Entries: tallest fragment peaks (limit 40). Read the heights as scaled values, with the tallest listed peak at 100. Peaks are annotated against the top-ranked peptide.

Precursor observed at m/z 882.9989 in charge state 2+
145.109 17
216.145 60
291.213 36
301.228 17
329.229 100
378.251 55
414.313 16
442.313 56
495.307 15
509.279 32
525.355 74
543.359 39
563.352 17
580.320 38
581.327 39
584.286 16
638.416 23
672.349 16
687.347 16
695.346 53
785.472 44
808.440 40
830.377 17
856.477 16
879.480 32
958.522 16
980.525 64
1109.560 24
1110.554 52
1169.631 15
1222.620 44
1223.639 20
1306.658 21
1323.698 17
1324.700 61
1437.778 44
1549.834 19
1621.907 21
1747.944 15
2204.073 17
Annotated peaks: 291.213 (y(1)) | 378.251 (y(2)) | 509.279 (y(3)) | 580.320 (y(4)) | 695.346 (y(5)) | 808.440 (y(6)) | 879.480 (y(7)) | 980.525 (y(8)) | 1109.560 (y(9)) | 1323.698 (y(11)) | 1549.834 (y(13)) | 216.145 (b(1)) | 329.229 (b(2)) | 442.313 (b(3)) | 543.359 (b(4)) | 1306.658 (y(11)-NH3) | 525.355 (b(4)-H2O) | 414.313 (a(3)) | 145.109 (whole tag)
Call: [+144.1021]-AIITLETAIDAMSK[+144.1021]
Chance of being right: 0.99
Molecular formula: C72[13C]6H137N17[15N]2O24S
Theoretical neutral mass: 1763.9947 Da
Matched intensity: 59%
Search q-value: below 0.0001
Protein's organism: Acidithiobacillus ferrooxidans
Measured neutral mass: 1763.983 Da

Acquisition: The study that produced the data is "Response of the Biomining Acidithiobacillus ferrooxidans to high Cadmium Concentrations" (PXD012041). This one is from Acidithiobacillus ferrooxidans ATCC 53993. Experimental condition: strain: ATCC 53993; material: cells; itraq mix: control (114), adapted to 100 mM CdSO4 (115), 60 min shock in 75 mM CdSO4 (116). Proteins were proteolysed with trypsin. Acquisition instrument: TripleTOF 5600.